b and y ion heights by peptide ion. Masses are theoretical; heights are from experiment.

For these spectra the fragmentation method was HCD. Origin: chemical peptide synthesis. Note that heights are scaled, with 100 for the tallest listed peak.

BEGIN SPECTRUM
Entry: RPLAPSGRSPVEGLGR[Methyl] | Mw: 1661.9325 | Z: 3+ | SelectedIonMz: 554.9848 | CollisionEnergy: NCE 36
| Product m/z | norm. int. | ion |
| :--- | :--- | :--- |
| 189.135 | 24 | y1 |
| 246.156 | 2 | y2 |
| 254.161 | 2 | b2 |
| 359.240 | 2 | y3 |
| 367.245 | 3 | b3 |
| 371.216 | 11 | y7²⁺ |
| 414.732 | 2 | y8²⁺ |
| 416.262 | 34 | y4 |
| 418.248 | 37 | b8²⁺ |
| 438.282 | 15 | b4 |
| 461.764 | 7 | b9²⁺ |
| 521.294 | 2 | y10²⁺ |
| 545.304 | 33 | y5 |
| 559.825 | 5 | b11²⁺ |
| 613.336 | 35 | y12²⁺ |
| 622.367 | 5 | b6 |
| 624.346 | 14 | b12²⁺ |
| 644.373 | 12 | y6 |
| 648.855 | 25 | y13²⁺ |
| 652.857 | 17 | b13²⁺ |
| 679.389 | 10 | b7 |
| 705.397 | 22 | y14²⁺ |
| 709.399 | 16 | b14²⁺ |
| 737.910 | 16 | b15²⁺ |
| 741.425 | 40 | y7 |
| 753.923 | 100 | y15²⁺ |
| 828.457 | 29 | y8 |
END SPECTRUM

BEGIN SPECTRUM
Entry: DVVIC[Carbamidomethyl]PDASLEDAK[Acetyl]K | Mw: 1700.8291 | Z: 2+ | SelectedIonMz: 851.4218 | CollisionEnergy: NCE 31
| Product m/z | norm. int. | ion |
| :--- | :--- | :--- |
| 147.113 | 2 | y1 |
| 215.103 | 60 | b2 |
| 314.171 | 79 | b3 |
| 317.218 | 8 | y2 |
| 388.255 | 8 | y3 |
| 427.255 | 15 | b4 |
| 503.282 | 10 | y4 |
| 558.283 | 10 | y10²⁺ |
| 587.286 | 2 | b5 |
| 632.325 | 8 | y5 |
| 638.298 | 18 | y11²⁺ |
| 745.409 | 6 | y6 |
| 832.441 | 12 | y7 |
| 903.478 | 14 | y8 |
| 1018.505 | 9 | y9 |
| 1115.558 | 100 | y10 |
| 1275.589 | 44 | y11 |
| 1388.673 | 14 | y12 |
END SPECTRUM

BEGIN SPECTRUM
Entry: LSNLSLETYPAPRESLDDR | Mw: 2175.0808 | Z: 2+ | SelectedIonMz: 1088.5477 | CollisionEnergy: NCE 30
| Product m/z | norm. int. | ion |
| :--- | :--- | :--- |
| 175.119 | 44 | y1 |
| 290.146 | 100 | y2 |
| 710.347 | 22 | y12²⁺ |
| 1886.949 | 22 | b17 |
END SPECTRUM

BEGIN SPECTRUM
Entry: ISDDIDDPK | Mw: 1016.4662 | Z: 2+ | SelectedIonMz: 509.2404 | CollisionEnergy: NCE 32
| Product m/z | norm. int. | ion |
| :--- | :--- | :--- |
| 147.113 | 5 | y1 |
| 201.123 | 15 | b2 |
| 244.166 | 100 | y2 |
| 316.150 | 3 | b3 |
| 359.193 | 5 | y3 |
| 431.177 | 10 | b4 |
| 474.219 | 6 | y4 |
| 587.304 | 8 | y5 |
| 702.330 | 9 | y6 |
| 817.357 | 26 | y7 |
| 904.389 | 54 | y8 |
END SPECTRUM

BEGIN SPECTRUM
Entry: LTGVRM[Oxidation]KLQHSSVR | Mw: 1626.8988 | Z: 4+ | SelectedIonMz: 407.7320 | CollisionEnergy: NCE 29
| Product m/z | norm. int. | ion |
| :--- | :--- | :--- |
| 175.119 | 4 | y1 |
| 215.139 | 6 | b2 |
| 293.159 | 11 | y5²⁺ |
| 357.188 | 1 | y6²⁺ |
| 361.219 | 7 | y3 |
| 401.734 | 3 | b7²⁺ |
| 413.730 | 3 | y7²⁺ |
| 448.251 | 20 | y4 |
| 452.922 | 1 | y11³⁺ |
| 471.930 | 57 | y12³⁺ |
| 477.778 | 2 | y8²⁺ |
| 505.612 | 100 | y13³⁺ |
| 585.310 | 19 | y5 |
| 713.369 | 7 | y6 |
| 802.460 | 1 | b7 |
END SPECTRUM

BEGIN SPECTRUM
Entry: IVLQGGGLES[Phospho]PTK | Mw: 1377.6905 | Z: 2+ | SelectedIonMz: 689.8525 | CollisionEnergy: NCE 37
| Product m/z | norm. int. | ion |
| :--- | :--- | :--- |
| 147.113 | 32 | y1 |
| 213.160 | 100 | b2 |
| 248.160 | 8 | y2 |
| 326.244 | 10 | b3 |
| 345.213 | 39 | y3 |
| 512.212 | 11 | y4 |
| 811.360 | 8 | y7 |
| 868.381 | 8 | y8 |
| 925.403 | 45 | y9 |
| 1166.545 | 10 | y11 |
END SPECTRUM

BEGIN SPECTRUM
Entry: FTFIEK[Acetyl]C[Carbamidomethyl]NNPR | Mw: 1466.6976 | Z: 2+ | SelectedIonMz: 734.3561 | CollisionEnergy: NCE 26
| Product m/z | norm. int. | ion |
| :--- | :--- | :--- |
| 175.119 | 3 | y1 |
| 249.123 | 19 | b2 |
| 272.172 | 33 | y2 |
| 386.215 | 9 | y3 |
| 396.192 | 16 | b3 |
| 415.701 | 3 | y6²⁺ |
| 480.222 | 7 | y7²⁺ |
| 500.258 | 11 | y4 |
| 509.276 | 7 | b4 |
| 536.764 | 10 | y8²⁺ |
| 610.298 | 33 | y9²⁺ |
| 638.318 | 5 | b5 |
| 660.288 | 40 | y5 |
| 660.822 | 5 | y10²⁺ |
| 808.424 | 5 | b6 |
| 830.394 | 52 | y6 |
| 959.436 | 100 | y7 |
| 1072.520 | 46 | y8 |
| 1082.498 | 2 | b8 |
| 1196.541 | 4 | b9 |
| 1219.589 | 32 | y9 |
| 1320.636 | 2 | y10 |
END SPECTRUM